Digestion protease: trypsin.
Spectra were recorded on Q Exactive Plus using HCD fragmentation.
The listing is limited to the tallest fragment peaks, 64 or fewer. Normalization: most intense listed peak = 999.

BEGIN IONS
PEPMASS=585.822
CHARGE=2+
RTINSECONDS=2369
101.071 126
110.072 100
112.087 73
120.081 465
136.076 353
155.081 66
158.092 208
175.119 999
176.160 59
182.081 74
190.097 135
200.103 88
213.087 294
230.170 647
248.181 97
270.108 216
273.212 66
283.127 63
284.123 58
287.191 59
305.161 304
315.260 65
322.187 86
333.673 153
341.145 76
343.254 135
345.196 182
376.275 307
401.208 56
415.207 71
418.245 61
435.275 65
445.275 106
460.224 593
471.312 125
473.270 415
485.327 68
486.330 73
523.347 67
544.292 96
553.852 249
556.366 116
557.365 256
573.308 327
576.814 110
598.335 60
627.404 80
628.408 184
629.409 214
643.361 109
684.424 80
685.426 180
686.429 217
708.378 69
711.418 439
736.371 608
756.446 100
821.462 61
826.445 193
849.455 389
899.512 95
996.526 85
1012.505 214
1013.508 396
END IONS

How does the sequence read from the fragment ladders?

The precursor, m/z 585.822 with charge state 2+, has neutral mass 1169.629 Da.

From the C-terminus, the y series, with water plus one proton (19.018) as its origin:
y1 175.119: +156.101 = R
y2 322.187: +147.068 = F
y3 435.275: +113.088 = L/I
y4 598.335: +163.060 = Y
y5 711.418: +113.083 = L/I
y6 826.445: +115.027 = D
From the last y ion to the whole peptide (MH+): 344.19 = D with the terminal +229.16

b ladder (N-terminus first), start = proton (1.007):
b1 345.196: +344.189 = D with the terminal +229.16
b2 460.224: +115.028 = D
b3 573.308: +113.084 = L/I
b4 736.371: +163.063 = Y
b5 849.455: +113.084 = L/I
b6 996.526: +147.071 = F
From the last b ion to the whole peptide (MH+ - H2O): 156.10 = R

The peptide [+229.1629]-DDIYLFR is the match, with a theoretical mass of 1169.628 Da. The mass differences alone cannot distinguish L from I.

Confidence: 0.99
Peak labels:
ion	m/z
y1	175.119
y2	322.187
y3	435.275
y4	598.335
y5	711.418
y6	826.445
b1	345.196
b2	460.224
b3	573.308
b4	736.371
b5	849.455
b6	996.526
y1-NH3	158.092
y2-NH3	305.161
y3-NH3	418.245
a4	708.378
a5	821.462
precursor-H2O^2	576.814
imm R-NH3	112.087
imm F	120.081
imm Y	136.076
cleaved tag	230.170